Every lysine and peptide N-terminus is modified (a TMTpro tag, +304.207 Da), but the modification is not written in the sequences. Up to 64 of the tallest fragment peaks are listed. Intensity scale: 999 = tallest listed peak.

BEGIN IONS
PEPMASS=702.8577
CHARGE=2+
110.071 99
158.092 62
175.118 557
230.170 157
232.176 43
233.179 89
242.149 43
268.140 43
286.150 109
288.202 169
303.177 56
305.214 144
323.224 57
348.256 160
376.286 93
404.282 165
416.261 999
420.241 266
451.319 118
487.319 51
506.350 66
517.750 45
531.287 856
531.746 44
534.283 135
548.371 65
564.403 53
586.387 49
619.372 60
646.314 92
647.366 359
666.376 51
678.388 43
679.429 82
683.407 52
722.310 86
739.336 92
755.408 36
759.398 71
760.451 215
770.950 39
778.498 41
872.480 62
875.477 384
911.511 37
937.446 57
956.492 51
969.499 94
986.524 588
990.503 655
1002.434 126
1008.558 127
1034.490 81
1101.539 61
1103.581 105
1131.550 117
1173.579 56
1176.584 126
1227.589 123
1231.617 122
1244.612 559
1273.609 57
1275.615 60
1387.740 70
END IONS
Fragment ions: 158.09: y1-NH3, 175.12: y1, 305.21: tag ion, 376.29: a1, 404.28: b1, 666.38: b3, 722.31: y6-NH3, 739.34: y6
Best candidate: VFDW(diox)ASTSR (confidence 0.30)

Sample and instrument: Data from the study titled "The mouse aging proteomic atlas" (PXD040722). Material from Mus musculus was analysed. Sample conditions: strain: C57BL/6J; genotype: wild type; mixed in run: ages 6, 15, 24 and 30 months. The digest was prepared with trypsin. Measured on Orbitrap Fusion Lumos.